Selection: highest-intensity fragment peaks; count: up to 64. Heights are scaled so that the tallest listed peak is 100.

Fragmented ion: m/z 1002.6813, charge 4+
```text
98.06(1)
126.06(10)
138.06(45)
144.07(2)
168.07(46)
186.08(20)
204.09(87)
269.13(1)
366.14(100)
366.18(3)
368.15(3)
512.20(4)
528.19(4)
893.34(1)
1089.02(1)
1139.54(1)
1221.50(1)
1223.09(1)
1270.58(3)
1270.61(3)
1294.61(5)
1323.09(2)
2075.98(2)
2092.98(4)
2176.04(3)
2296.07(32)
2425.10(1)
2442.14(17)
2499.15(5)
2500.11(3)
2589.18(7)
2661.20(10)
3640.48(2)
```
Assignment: no confident match
Neutral mass: 4006.696 Da

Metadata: Material from Schistosoma haematobium was analysed. Conditions of this sample: run type: fraction series; strain: Egyptian strain; extract: OFFGEL fraction, trypsin digest; fraction: 12. Digest: trypsin. The spectra were recorded on TripleTOF 5600.